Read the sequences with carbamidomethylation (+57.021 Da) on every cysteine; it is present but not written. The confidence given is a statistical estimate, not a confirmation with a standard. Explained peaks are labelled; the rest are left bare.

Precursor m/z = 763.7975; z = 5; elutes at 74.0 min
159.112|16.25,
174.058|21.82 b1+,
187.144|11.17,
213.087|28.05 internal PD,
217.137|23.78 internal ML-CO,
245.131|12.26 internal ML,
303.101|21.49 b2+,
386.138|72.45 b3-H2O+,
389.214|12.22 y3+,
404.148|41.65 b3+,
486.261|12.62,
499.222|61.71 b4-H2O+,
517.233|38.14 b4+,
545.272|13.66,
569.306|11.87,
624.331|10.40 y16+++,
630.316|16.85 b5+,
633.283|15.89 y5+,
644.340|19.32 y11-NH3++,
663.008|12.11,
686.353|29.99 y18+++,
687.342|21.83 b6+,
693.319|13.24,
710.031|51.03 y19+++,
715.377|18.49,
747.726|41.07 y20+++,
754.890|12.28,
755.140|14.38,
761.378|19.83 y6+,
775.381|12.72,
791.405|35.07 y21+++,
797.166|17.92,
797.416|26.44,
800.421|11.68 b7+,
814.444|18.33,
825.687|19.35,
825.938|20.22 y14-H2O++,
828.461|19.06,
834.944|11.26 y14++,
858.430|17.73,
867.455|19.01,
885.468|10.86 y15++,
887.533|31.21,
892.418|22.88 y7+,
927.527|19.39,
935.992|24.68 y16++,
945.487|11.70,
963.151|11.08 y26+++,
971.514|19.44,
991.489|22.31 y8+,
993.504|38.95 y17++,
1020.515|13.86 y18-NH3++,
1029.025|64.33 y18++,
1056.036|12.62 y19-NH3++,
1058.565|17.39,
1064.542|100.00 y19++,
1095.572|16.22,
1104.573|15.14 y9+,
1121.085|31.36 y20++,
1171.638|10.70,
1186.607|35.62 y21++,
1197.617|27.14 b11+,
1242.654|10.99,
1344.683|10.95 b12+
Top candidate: (+42.01)-METLLGIKGPDFVMLAADTTHARSIIVMKEDQNK - 99%
Formula: C166H276N44O52S3 | Precursor error: +1.1 ppm | Explained intensity: 72% | Protein: Proteasome subunit beta (Prosbeta4, Q9VJJ0) | Taxon: Drosophila melanogaster | Neutral mass: 3813.951 Da

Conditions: Organism of origin: Drosophila melanogaster. The sample: material: ovary; genotype: transgenic Zucchini-TurboID; treatment: bait: Zucchini-TurboID; extract: streptavidin-enriched biotinylated peptides. Proteolysis was carried out with trypsin. Instrument = Orbitrap Eclipse; fragmentation = HCD.